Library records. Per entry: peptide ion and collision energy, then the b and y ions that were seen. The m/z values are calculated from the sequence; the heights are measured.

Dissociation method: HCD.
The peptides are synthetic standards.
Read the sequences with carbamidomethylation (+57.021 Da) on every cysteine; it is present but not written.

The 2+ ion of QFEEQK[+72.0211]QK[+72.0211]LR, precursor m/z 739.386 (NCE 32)
816.494 | 999 <y5+>; 175.119 | 986 <y1+>; 616.378 | 951 <y4+>; 488.319 | 633 <y3+>
288.203 | 620 <y2+>; 1202.638 | 571 <y8+>; 1073.595 | 539 <y7+>; 944.552 | 480 <y6+>
276.134 | 256 <b2+>; 405.177 | 149 <b3+>; 472.780 | 94 <y6++>; 534.219 | 92 <b4+>
1349.706 | 90 <y9+>; 652.330 | 84 <b9++>; 662.278 | 64 <b5+>; 408.751 | 50 <y5++>
990.453 | 15 <b7+>; 675.357 | 11 <y9++>; 537.301 | 9 <y7++>; 1303.653 | 5 <b9+>
1190.569 | 3 <b8+>

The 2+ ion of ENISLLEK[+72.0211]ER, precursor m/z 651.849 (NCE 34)
175.119 | 999 <y1+>; 946.520 | 359 <y7+>; 746.404 | 307 <y5+>; 244.093 | 287 <b2+>
633.320 | 179 <y4+>; 859.488 | 141 <y6+>; 357.177 | 118 <b3+>; 504.278 | 105 <y3+>
1128.578 | 87 <b9+>; 557.293 | 76 <b5+>; 1059.604 | 75 <y8+>; 304.162 | 56 <y2+>

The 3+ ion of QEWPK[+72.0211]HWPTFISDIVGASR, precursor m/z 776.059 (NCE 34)
804.421 | 999 <y8+>; 1262.674 | 768 <y12+>; 258.108 | 504 <b2+>; 175.119 | 419 <y1+>
390.210 | 415 <y4+>; 602.362 | 407 <y6+>; 489.278 | 356 <y5+>; 917.505 | 338 <y9+>
1064.573 | 297 <y10+>; 717.389 | 235 <y7+>; 1165.621 | 138 <y11+>; 359.198 | 99 <y7++>
1448.753 | 87 <y13+>; 333.188 | 86 <y3+>; 1585.812 | 65 <y14+>

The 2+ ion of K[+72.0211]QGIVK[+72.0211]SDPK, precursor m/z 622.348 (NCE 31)
244.166 | 999 <y2+>; 915.515 | 624 <y8+>; 329.182 | 389 <b2+>; 386.203 | 180 <b3+>
745.409 | 174 <y6+>; 499.287 | 169 <b4+>; 147.113 | 148 <y1+>; 646.341 | 120 <y5+>
446.225 | 81 <y4+>; 1043.573 | 80 <y9+>; 598.356 | 56 <b5+>; 1000.531 | 55 <b8+>
359.193 | 40 <y3+>; 858.493 | 29 <y7+>; 798.472 | 25 <b6+>

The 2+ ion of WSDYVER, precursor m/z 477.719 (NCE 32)
768.352 | 999 <y6+>; 681.320 | 673 <y5+>; 566.293 | 554 <y4+>; 175.119 | 351 <y1+>
403.230 | 298 <y3+>; 304.162 | 245 <y2+>; 274.119 | 82 <b2+>; 283.650 | 29 <y4++>
389.146 | 28 <b3+>; 651.277 | 1 <b5+>

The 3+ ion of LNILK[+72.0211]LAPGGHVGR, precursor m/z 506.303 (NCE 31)
340.185 | 999 <y7++>; 679.363 | 898 <y7+>; 228.134 | 870 <b2+>; 750.401 | 364 <y8+>
341.218 | 335 <b3+>; 863.485 | 276 <y9+>; 375.704 | 186 <y8++>; 582.311 | 145 <y6+>
175.119 | 118 <y1+>; 532.304 | 110 <y10++>; 331.209 | 97 <y3+>; 654.419 | 86 <b5+>
588.846 | 82 <y11++>; 525.289 | 72 <y5+>; 232.140 | 70 <y2+>; 263.148 | 44 <y5++>
432.246 | 41 <y9++>; 291.659 | 40 <y6++>; 454.302 | 40 <b4+>; 1063.601 | 34 <y10+>
468.268 | 34 <y4+>; 234.638 | 24 <y4++>; 327.713 | 17 <b5++>; 384.255 | 16 <b6++>
702.410 | 11 <y13++>; 645.388 | 9 <y12++>; 1176.685 | 5 <y11+>; 838.540 | 2 <b7+>

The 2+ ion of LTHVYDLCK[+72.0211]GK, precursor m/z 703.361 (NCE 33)
352.198 | 999 <b3+>; 404.250 | 468 <y3+>; 204.134 | 309 <y2+>; 147.113 | 261 <y1+>
451.266 | 247 <b4+>; 729.357 | 161 <b6+>; 842.441 | 143 <b7+>; 215.139 | 64 <b2+>
614.330 | 59 <b5+>

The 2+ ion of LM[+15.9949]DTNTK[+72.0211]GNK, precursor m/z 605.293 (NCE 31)
949.458 | 999 <y8+>; 619.341 | 237 <y5+>; 261.127 | 190 <b2+>; 318.177 | 170 <y3+>
518.293 | 142 <y4+>; 733.384 | 136 <y6+>; 376.154 | 135 <b3+>; 147.113 | 124 <y1+>
834.432 | 106 <y7+>; 1096.494 | 69 <y9+>; 548.751 | 44 <y9++>; 417.719 | 38 <y7++>
310.174 | 14 <y5++>; 261.156 | 12 <y2+>

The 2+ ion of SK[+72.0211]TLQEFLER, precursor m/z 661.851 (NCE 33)
1035.547 | 999 <y8+>; 934.499 | 356 <y7+>; 288.155 | 338 <b2+>; 821.415 | 330 <y6+>
389.203 | 235 <b3+>; 693.357 | 201 <y5+>; 175.119 | 165 <y1+>; 564.314 | 139 <y4+>
417.246 | 68 <y3+>; 304.162 | 65 <y2+>; 1019.541 | 24 <b8+>; 502.287 | 10 <b4+>

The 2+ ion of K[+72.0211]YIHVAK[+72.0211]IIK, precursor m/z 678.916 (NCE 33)
880.561 | 999 <y7+>; 984.551 | 864 <b7+>; 147.113 | 760 <y1+>; 492.779 | 674 <b7++>
1097.635 | 603 <b8+>; 364.187 | 592 <b2+>; 784.435 | 561 <b6+>; 743.503 | 561 <y6+>
993.646 | 539 <y8+>; 260.197 | 528 <y2+>; 644.434 | 492 <y5+>; 713.398 | 416 <b5+>
440.784 | 341 <y7++>; 497.326 | 314 <y8++>; 614.330 | 312 <b4+>; 477.271 | 227 <b3+>
1210.719 | 190 <b9+>; 573.397 | 189 <y4+>; 1156.709 | 147 <y9+>; 578.858 | 120 <y9++>
373.281 | 109 <y3+>

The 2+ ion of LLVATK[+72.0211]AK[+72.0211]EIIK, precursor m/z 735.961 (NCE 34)
227.175 | 999 <b2+>; 1145.678 | 767 <y9+>; 773.477 | 445 <y6+>; 1074.641 | 437 <y8+>
1244.746 | 369 <y10+>; 147.113 | 322 <y1+>; 973.593 | 309 <y7+>; 326.244 | 233 <b3+>
702.440 | 216 <y5+>; 260.197 | 145 <y2+>; 502.324 | 145 <y4+>; 373.281 | 109 <y3+>
487.300 | 65 <y7++>; 537.824 | 64 <y8++>; 397.281 | 57 <b4+>